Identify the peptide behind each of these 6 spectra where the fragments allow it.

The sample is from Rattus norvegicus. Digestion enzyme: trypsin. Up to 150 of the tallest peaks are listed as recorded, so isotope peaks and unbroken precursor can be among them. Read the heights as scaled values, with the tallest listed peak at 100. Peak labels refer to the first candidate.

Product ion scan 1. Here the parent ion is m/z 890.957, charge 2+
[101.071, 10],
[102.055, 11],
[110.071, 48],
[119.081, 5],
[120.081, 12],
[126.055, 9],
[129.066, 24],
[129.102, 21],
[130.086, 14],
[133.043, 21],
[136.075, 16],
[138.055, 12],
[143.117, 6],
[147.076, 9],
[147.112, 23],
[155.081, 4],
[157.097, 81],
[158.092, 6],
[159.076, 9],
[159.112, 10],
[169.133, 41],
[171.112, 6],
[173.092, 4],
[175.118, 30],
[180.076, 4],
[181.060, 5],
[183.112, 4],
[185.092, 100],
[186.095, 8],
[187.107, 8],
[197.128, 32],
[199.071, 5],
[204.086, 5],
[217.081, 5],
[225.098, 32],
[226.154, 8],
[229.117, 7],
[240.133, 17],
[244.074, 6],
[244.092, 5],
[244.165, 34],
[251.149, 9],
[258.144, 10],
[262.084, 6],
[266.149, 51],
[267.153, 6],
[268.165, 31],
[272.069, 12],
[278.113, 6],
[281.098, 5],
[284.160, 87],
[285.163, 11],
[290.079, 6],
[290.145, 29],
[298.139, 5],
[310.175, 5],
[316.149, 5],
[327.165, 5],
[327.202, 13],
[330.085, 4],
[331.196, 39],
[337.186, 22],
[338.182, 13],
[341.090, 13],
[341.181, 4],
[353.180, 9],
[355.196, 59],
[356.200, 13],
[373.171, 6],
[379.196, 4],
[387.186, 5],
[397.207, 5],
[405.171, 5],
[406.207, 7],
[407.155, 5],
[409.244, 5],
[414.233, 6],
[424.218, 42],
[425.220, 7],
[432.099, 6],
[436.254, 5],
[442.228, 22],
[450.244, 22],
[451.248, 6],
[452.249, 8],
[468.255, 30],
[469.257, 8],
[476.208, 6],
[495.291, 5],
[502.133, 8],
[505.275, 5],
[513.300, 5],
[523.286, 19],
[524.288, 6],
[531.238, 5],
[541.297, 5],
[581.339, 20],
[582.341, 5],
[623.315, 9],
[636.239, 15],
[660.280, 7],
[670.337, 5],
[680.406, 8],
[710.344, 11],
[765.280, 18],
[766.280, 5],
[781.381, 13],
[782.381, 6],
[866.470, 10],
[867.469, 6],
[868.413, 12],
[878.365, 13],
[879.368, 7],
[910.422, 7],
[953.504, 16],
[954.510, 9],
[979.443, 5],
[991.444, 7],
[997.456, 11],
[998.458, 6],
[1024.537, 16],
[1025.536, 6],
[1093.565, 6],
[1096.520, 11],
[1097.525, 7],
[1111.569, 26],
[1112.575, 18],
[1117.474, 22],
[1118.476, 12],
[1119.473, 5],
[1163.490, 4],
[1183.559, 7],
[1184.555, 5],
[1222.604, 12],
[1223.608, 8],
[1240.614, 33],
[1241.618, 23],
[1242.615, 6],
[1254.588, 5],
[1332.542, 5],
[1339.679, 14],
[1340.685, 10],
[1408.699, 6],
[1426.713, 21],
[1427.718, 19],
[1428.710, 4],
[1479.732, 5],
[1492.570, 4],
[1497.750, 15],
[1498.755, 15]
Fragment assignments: 147.11 y1 +K, 244.17 y2 +P, 331.20 y3 +S, 468.26 y4 +H, 581.34 y5 +L, 680.41 y6 +V, 866.47 y8 +GE, 953.50 y9 +S, 1024.54 y10 +A, 1111.57 y11 +S, 1240.61 y12 +E, 1339.68 y13 +V, 1426.71 y14 +S, 1497.75 y15 +A, 185.09 b2 +SP, 284.16 b3 +V, 355.20 b4 +A, 442.23 b5 +S, 541.30 b6 +V, 670.34 b7 +E, 129.10 y1-H2O, 130.09 y1-NH3, 226.15 y2-H2O, 450.24 y4-H2O, 1093.57 y11-H2O, 1222.60 y12-H2O, 1408.70 y14-H2O, 1479.73 y15-H2O, 266.15 b3-H2O, 337.19 b4-H2O, 424.22 b5-H2O, 523.29 b6-H2O, 157.10 a2, 327.20 a4, 414.23 a5, 513.30 a6, 143.12 int VA-CO, 159.08 int AS, 159.11 int SV-CO, 169.13 int PV-CO, 171.11 int VA, 187.11 int SV, 197.13 int PV, 199.07 int ES-H2O, 217.08 int ES, 225.10 int HS, 229.12 int VE, 240.13 int VAS-H2O, 251.15 int LH, 258.14 int VAS, 268.17 int PVA, 298.14 int SVE-H2O, 316.15 int SVE, 338.18 int LHS, 373.17 int SGEV, 387.19 int ASVE, 102.06 E immonium, 110.07 H immonium, 186.10 b2+i, 267.15 b3-H2O+i, 285.16 b3+i, 356.20 b4+i, 425.22 b5-H2O+i, 451.25 y4-H2O+i, 469.26 y4+i, 524.29 b6-H2O+i, 582.34 y5+i, 867.47 y8+i, 954.51 y9+i, 1025.54 y10+i, 1112.58 y11+i, 1223.61 y12-H2O+i, 1241.62 y12+i, 1242.62 y12+2i, 1340.69 y13+i, 1427.72 y14+i, 1428.71 y14+2i, 1498.76 y15+i
Call: SPVASVESASGEVLHSPK
Conf.: 99%
Competing matches: -

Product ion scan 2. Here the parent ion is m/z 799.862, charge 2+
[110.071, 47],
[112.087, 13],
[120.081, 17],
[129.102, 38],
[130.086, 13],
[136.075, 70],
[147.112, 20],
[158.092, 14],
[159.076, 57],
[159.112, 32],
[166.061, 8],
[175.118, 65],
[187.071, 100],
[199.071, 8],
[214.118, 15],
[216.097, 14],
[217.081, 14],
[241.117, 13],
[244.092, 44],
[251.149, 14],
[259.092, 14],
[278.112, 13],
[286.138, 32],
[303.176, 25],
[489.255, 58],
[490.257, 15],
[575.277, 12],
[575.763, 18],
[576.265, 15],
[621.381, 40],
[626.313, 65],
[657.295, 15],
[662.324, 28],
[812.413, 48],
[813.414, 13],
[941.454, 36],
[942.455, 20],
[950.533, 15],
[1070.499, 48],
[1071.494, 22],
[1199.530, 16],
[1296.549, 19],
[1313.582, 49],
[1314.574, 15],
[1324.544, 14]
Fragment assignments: 175.12 y1 +R, 303.18 y2 +Q, 489.26 y3 +W, 626.31 y4 +H, 812.41 y6 +SV, 941.45 y7 +E, 1070.50 y8 +E, 1199.53 y9 +E, 1313.58 y10 +N, 657.30 y10(2+), 187.07 b2 +DA, 286.14 b3 +V, 1296.55 b11, 158.09 y1-NH3, 159.08 a2, 199.07 int ES-H2O, 214.12 int VN, 216.10 int NE-CO, 217.08 int ES, 244.09 int NE, 259.09 int EE, 110.07 H immonium, 112.09 R-NH3 immonium, 490.26 y3+i, 813.41 y6+i, 942.46 y7+i, 1071.49 y8+i, 1314.57 y10+i
Call: DAVNEEESVHWQR
Conf.: 99%
Competing matches: -

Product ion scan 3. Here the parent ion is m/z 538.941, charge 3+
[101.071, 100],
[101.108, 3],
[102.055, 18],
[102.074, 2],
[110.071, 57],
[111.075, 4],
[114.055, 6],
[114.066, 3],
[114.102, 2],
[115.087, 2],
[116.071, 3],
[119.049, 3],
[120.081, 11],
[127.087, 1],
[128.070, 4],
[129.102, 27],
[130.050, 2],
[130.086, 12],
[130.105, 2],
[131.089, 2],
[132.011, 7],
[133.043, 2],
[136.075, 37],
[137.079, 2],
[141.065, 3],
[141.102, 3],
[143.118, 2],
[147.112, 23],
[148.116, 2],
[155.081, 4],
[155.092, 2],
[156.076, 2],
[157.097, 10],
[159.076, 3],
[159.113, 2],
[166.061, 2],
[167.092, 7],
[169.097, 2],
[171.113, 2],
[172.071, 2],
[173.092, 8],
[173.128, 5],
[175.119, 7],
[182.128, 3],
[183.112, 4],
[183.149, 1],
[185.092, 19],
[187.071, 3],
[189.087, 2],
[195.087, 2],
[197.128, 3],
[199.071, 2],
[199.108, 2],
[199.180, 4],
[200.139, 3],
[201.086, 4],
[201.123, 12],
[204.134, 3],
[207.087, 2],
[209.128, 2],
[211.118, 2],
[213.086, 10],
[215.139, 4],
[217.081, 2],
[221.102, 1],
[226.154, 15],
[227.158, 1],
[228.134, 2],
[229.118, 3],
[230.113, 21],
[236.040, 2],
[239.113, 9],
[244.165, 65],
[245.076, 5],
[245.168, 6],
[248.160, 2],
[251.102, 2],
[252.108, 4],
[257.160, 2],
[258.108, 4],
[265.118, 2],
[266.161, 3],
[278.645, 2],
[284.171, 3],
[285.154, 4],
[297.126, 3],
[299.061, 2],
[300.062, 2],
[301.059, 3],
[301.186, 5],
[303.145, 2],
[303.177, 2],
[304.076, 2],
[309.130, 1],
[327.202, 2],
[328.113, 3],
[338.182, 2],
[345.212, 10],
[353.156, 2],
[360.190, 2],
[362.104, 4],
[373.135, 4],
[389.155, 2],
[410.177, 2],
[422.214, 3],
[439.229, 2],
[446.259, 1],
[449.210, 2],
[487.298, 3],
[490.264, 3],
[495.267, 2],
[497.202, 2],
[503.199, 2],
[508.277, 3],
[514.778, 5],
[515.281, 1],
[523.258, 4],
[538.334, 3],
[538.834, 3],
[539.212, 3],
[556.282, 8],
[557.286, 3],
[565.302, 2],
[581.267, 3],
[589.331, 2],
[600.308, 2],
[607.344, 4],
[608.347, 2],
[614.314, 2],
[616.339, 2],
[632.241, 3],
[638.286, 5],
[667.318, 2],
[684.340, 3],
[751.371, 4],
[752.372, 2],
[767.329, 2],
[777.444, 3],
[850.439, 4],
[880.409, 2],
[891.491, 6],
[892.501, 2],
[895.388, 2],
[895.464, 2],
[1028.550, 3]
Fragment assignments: 147.11 y1 +K, 244.17 y2 +P, 345.21 y3 +T, 508.28 y4 +Y, 607.34 y5 +V, 777.44 y7 +GI, 891.49 y8 +N, 1028.55 y9 +H, 514.78 y9(2+), 565.30 y10(2+) +T, 258.11 b2 +[Carbamidomethyl]-AE, 373.14 b3 +D, 895.39 b8, 129.10 y1-H2O, 130.09 y1-NH3, 226.15 y2-H2O, 327.20 y3-H2O, 490.26 y4-H2O, 589.33 y5-H2O, 101.07 a1, 230.11 a2, 143.12 int GI-CO, 171.11 int GI, 172.07 int NG, 197.13 int IT-H2O, 199.11 int TP, 201.12 int DI-CO, 211.12 int TH-CO, 215.14 int IT, 217.08 int ED-CO, 221.10 int TH-H2O, 229.12 int DI, 239.11 int TH, 245.08 int ED, 252.11 int HN, 265.12 int YT, 285.15 int NGI, 309.13 int HNG, 353.16 int THN, 410.18 int THNG, 422.21 int HNGI, 101.11 K immonium, 102.06 E immonium, 110.07 H immonium, 136.08 Y immonium, 102.07 a1+i, 111.08 H immonium+i, 130.11 y1-H2O+i, 131.09 y1-NH3+i, 137.08 Y immonium+i, 148.12 y1+i, 227.16 y2-H2O+i, 245.17 y2+i, 515.28 y9(2+)+i, 608.35 y5+i, 892.50 y8+i
Call: [Carbamidomethyl]-AEDITHNGIVYTPK
Conf.: 70%
Competing matches: -

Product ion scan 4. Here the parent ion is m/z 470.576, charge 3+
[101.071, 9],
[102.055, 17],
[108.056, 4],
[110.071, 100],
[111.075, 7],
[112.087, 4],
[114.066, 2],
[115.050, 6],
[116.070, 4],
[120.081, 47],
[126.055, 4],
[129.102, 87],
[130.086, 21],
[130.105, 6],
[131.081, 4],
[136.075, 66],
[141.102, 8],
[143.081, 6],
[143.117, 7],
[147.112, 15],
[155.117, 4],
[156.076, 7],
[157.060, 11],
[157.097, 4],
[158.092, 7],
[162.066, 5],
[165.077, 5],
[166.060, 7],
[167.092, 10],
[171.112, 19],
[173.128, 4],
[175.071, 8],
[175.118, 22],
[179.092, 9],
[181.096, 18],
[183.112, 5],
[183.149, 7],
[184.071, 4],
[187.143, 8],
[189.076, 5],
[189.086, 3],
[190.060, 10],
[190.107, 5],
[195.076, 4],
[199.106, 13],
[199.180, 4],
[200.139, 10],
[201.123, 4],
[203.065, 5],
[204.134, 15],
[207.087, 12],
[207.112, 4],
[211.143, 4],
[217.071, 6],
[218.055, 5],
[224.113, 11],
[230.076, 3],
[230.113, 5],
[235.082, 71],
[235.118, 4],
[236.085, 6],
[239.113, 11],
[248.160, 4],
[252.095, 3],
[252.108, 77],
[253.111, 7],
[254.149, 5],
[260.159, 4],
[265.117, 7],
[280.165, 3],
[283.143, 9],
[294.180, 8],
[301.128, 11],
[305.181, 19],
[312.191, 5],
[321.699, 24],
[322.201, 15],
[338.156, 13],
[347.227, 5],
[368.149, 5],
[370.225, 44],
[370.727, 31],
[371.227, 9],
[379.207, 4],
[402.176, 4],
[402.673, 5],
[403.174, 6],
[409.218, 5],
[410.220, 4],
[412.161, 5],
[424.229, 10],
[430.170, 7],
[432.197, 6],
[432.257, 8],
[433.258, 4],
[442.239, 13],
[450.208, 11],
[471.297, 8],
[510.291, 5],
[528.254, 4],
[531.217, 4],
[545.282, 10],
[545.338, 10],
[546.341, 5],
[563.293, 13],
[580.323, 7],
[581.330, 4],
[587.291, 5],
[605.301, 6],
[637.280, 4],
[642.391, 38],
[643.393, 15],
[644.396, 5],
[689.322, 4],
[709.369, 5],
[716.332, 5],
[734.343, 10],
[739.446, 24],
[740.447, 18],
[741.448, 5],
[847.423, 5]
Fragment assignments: 147.11 y1 +K, 248.16 y2 +T, 442.24 y3 +H[Carbamidomethyl], 605.30 y4 +Y, 734.34 y5 +E, 847.42 y6 +I, 252.11 b2 +NH, 450.21 b4 +PT, 563.29 b5 +L, 129.10 y1-H2O, 130.09 y1-NH3, 116.07 y2-NH3(2+), 424.23 y3-H2O, 587.29 y4-H2O, 716.33 y5-H2O, 235.08 b2-NH3, 432.20 b4-H2O, 545.28 b5-H2O, 224.11 a2, 294.18 int PTL-H2O, 312.19 int PTL, 102.06 E immonium, 110.07 H immonium, 136.08 Y immonium, 111.08 H immonium+i, 130.11 y1-H2O+i, 236.09 b2-NH3+i, 253.11 b2+i
Call: NHPTLIEYH[Carbamidomethyl]TK
Conf.: 70%
Competing matches: -

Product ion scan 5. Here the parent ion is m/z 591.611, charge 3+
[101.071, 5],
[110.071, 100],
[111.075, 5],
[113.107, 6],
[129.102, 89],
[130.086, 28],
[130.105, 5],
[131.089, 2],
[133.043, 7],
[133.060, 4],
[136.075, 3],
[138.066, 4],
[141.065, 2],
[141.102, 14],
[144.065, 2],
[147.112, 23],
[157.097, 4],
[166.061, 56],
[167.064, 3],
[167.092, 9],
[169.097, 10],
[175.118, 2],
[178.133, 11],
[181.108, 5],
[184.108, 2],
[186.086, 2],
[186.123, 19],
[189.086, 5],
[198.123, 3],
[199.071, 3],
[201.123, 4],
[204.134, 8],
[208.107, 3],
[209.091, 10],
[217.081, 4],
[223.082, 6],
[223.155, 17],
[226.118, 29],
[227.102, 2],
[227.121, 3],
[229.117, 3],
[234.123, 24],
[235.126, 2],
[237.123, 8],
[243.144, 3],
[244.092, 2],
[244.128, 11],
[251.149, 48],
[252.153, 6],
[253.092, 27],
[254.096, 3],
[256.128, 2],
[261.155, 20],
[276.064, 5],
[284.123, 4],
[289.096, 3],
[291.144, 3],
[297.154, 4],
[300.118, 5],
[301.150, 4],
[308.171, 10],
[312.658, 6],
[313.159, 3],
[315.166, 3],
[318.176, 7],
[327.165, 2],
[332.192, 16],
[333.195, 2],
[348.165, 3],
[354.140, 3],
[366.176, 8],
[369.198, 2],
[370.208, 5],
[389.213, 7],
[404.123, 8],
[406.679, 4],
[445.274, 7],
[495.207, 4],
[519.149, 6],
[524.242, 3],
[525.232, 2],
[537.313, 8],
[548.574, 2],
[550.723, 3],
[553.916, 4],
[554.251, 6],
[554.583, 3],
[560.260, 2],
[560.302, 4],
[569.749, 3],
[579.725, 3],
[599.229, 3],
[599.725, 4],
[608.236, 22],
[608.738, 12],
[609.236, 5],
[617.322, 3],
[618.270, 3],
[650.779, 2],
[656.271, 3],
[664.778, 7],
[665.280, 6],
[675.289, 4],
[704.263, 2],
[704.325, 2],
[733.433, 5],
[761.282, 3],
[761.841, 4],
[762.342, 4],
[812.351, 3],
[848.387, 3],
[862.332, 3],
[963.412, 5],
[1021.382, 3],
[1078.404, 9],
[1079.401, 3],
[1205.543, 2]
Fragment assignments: 147.11 y1 +K, 261.16 y2 +N, 332.19 y3 +A, 445.27 y4 +I, 560.30 y5 +D, 848.39 y7 +C[Carbamidomethyl]Q, 963.41 y8 +D, 1205.54 y10 +GK[Carbamidomethyl], 704.33 y12(2+) +TT, 761.84 y13(2+) +D, 553.92 y14(3+) +H, 251.15 b2 +IH, 366.18 b3 +D, 664.78 b11(2+), 129.10 y1-H2O, 130.09 y1-NH3, 243.14 y2-H2O, 244.13 y2-NH3, 315.17 y3-NH3, 348.17 b3-H2O, 656.27 b11-NH3(2+), 223.16 a2, 354.14 int HDT, 404.12 int DC[Carbamidomethyl]Q, 519.15 int DC[Carbamidomethyl]QD, 101.07 Q immonium, 110.07 H immonium, 133.04 C(cam) immonium, 111.08 H immonium+i, 130.11 y1-H2O+i, 131.09 y1-NH3+i, 252.15 b2+i, 333.20 y3+i, 554.25 y14(3+)+i, 554.58 y14(3+)+2i, 665.28 b11(2+)+i, 762.34 y13(2+)+i
Call: IHDTTGK[Carbamidomethyl]DC[Carbamidomethyl]QDIANK
Conf.: 65%
Competing matches: -

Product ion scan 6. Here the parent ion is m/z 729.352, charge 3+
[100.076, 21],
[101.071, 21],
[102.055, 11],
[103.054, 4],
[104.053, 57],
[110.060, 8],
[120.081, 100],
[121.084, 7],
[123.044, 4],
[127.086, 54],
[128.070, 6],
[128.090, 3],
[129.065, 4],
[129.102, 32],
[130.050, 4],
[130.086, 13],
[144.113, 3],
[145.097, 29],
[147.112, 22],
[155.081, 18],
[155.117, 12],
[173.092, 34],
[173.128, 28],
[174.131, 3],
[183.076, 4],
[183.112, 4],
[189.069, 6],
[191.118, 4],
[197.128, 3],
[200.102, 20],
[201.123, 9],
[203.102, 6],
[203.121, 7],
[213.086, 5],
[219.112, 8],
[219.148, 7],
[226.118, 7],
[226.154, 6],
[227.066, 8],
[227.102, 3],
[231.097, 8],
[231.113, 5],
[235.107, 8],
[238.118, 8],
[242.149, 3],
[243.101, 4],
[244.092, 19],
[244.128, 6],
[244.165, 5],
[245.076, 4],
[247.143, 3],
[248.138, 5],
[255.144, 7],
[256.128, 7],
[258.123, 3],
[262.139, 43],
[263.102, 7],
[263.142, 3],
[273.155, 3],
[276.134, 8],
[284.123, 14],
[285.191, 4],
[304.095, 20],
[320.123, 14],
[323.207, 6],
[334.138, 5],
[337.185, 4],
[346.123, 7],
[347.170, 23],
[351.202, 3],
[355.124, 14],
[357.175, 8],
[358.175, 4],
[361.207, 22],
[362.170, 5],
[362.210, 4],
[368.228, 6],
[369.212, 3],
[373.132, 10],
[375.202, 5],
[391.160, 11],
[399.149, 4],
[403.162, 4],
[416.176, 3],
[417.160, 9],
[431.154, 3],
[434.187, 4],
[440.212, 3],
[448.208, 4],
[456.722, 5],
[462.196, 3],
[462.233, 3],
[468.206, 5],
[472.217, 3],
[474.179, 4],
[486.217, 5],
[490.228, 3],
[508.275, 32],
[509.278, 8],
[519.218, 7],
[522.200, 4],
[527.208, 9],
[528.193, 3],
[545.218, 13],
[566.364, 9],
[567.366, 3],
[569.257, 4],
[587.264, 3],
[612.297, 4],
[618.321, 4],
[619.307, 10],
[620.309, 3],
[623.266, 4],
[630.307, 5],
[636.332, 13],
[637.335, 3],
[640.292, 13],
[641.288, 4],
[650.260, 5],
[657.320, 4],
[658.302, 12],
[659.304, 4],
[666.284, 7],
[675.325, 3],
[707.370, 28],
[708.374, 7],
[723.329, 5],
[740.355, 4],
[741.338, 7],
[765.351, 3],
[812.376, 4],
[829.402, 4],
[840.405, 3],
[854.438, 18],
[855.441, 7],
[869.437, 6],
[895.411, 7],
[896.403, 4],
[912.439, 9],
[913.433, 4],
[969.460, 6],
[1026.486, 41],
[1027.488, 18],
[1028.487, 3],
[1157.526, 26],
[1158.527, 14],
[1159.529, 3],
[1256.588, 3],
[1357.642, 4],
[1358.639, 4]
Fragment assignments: 147.11 y1 +K, 262.14 y2 +D, 361.21 y3 +V, 508.28 y4 +F, 636.33 y5 +Q, 707.37 y6 +A, 854.44 y7 +F, 969.46 y8 +D, 1026.49 y9 +G, 1157.53 y10 +M, 1256.59 y11 +V, 1357.64 y12 +T, 173.09 b2 +AT, 417.16 b4 +ED, 545.22 b5 +Q, 658.30 b6 +L, 829.40 b7 +K[Carbamyl], 129.10 y1-H2O, 130.09 y1-NH3, 244.13 y2-H2O, 618.32 y5-H2O, 619.31 y5-NH3, 155.08 b2-H2O, 284.12 b3-H2O, 399.15 b4-H2O, 527.21 b5-H2O, 528.19 b5-NH3, 640.29 b6-H2O, 812.38 b7-NH3, 912.44 b8-H2O, 456.72 b8-H2O(2+), 145.10 a2, 630.31 a6, 173.13 int TV-CO, 183.11 int TV-H2O, 189.07 int MG, 191.12 int FA-CO, 200.10 int AQ, 201.12 int TV, 203.10 int TE-CO, 213.09 int TE-H2O, 219.11 int FA, 219.15 int FV-CO, 227.07 int ED-H2O, 231.10 int TE, 235.11 int DF-CO, 242.15 int QL, 244.09 int DQ, 245.08 int ED, 247.14 int FV, 248.14 int QF-CO, 255.14 int K[Carbamyl]T-H2O, 263.10 int DF, 273.16 int K[Carbamyl]T, 276.13 int QF, 285.19 int LK[Carbamyl], 304.10 int MGD, 320.12 int GDF, 334.14 int DFA, 346.12 int TED, 347.17 int FAQ, 355.12 int EDQ-H2O, 357.18 int DQL, 362.17 int FVD, 373.13 int EDQ, 375.20 int QFV, 391.16 int GDFA, 403.16 int VMGD, 462.20 int DFAQ, 474.18 int TEDQ, 486.22 int EDQL, 490.23 int QFVD, 101.07 Q immonium, 102.06 E immonium, 104.05 M immonium, 120.08 F immonium, 121.08 F immonium+i, 174.13 int TV-CO+i, 263.14 y2+i, 358.18 int DQL+i, 362.21 y3+i, 509.28 y4+i, 620.31 y5-NH3+i, 637.34 y5+i, 659.30 b6+i, 708.37 y6+i, 855.44 y7+i, 1027.49 y9+i, 1028.49 y9+2i, 1158.53 y10+i, 1159.53 y10+2i, 1358.64 y12+i
Call: ATEDQLK[Carbamyl]TVMGDFAQFVDK
Conf.: 90%
Competing matches: -